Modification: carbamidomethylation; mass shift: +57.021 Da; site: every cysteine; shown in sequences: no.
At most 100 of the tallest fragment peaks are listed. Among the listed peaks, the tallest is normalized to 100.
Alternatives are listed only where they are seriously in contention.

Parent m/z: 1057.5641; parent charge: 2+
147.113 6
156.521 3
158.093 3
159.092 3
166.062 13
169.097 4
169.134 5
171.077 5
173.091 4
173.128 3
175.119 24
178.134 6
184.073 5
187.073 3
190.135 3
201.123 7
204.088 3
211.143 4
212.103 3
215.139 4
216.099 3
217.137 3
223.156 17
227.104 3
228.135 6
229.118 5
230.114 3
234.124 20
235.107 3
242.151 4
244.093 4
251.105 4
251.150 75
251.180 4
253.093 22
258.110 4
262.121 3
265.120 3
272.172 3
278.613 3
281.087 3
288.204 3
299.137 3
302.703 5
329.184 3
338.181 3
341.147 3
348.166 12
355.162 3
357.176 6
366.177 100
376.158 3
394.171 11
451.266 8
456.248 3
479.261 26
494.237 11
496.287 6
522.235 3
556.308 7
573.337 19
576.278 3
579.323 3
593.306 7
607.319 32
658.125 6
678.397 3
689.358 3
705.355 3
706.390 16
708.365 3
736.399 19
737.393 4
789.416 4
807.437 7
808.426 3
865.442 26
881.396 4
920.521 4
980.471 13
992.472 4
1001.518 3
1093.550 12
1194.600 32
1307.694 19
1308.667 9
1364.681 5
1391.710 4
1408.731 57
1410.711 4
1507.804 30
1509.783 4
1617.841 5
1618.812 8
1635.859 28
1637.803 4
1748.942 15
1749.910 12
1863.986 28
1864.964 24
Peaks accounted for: y1-NH3 at 158.093; internal VT-CO at 173.128; y1 at 175.119; internal VT at 201.123; internal TL at 215.139; a2 at 223.156; internal QV at 228.135; internal DI at 229.118; internal IQ at 242.151; b2 at 251.150; internal HD at 253.093; y2 at 288.204; internal QVT at 329.184; a3 at 338.181; b3-H2O at 348.166; internal DIQ at 357.176; b3 at 366.177; a4 at 451.266; internal DIQV at 456.248; b4 at 479.261; internal HDIQ at 494.237; y5-NH3 at 556.308; y5 at 573.337; a5 at 579.323; b5 at 607.319; a6 at 678.397; b6-NH3 at 689.358; b6 at 706.390; y6 at 736.399; b7 at 807.437; y7 at 865.442; b8 at 920.521; y8 at 980.471; y9 at 1093.550; y10 at 1194.600; y11 at 1307.694; y12-NH3 at 1391.710; y12 at 1408.731; y13 at 1507.804; y14-H2O at 1617.841; y14 at 1635.859; y15 at 1748.942; y16 at 1863.986
First choice: LHDIQVTLTLDEYPTSLR [99%]
PTMs: none
Chemical formula: C94H152N24O31
Calculated mass: 2113.1055 Da
Cleavages seen: 14 of 17
Source protein: DNA replication licensing factor mcm-5 (mcm-5, Q21902)
Protein positions: 121-138
Species: Caenorhabditis elegans
Observed mass: 2113.114 Da
Residues whose order the peaks leave open: L1-H2, P14-S16

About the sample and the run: Species listed for the study: Caenorhabditis elegans and Homo sapiens. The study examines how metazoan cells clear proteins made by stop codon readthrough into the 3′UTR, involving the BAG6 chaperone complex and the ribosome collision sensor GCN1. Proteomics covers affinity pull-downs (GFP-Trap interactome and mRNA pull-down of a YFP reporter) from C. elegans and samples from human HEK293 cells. The digesting enzyme was trypsin. Instrument: Q Exactive HF, HCD.